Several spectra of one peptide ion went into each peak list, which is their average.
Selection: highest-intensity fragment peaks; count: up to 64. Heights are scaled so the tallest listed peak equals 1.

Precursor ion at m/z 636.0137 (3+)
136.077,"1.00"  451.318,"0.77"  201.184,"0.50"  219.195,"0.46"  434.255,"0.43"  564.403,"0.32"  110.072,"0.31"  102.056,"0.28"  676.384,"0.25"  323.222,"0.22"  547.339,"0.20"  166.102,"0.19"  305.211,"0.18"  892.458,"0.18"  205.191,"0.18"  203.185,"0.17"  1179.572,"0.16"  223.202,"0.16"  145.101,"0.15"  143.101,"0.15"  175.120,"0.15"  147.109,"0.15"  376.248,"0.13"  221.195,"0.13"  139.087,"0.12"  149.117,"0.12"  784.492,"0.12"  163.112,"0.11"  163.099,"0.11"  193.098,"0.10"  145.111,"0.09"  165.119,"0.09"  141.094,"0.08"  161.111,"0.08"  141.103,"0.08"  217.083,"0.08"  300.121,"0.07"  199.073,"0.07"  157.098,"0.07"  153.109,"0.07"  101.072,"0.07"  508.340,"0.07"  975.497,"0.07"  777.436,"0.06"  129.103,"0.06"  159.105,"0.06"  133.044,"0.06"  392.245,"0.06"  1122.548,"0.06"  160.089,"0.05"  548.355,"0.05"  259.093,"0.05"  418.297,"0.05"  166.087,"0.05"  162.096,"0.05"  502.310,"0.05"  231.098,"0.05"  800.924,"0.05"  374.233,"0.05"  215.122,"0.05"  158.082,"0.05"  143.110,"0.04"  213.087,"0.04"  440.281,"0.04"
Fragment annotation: y_1 +K[iTRAQ8plex] (451.32), y_2 +L (564.40), y_4 +GY (784.49), b_1 +[iTRAQ8plex]-E (434.26), b_2 +I (547.34), b_3 +E (676.38), b_4 +T (777.44), b_5 +D (892.46), b_7 +TE (1122.55), b_8 +G (1179.57), b_6-H2O (975.50), E immonium (102.06), Y immonium (136.08), tag ion (305.21)
Peptide candidates:
1. [iTRAQ8plex]-EIETDTEGYLK[iTRAQ8plex] (0.99)
Mods: an iTRAQ 8-plex tag on the N-terminus and an iTRAQ 8-plex tag on K11 | Formula: C70[13C]14H136N18[15N]2O29 | Theoretical neutral mass: 1905.0192 Da | Explained intensity: 43% | Backbone bonds with an ion: 9 of 10 | Protein match: Sulfurtransferase TusE (tusE, P0AB18) | Position in protein: 8-18 | Stretches of unproven order: T6-E7

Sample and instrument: Sample species: Escherichia coli. Precursors were fragmented using HCD.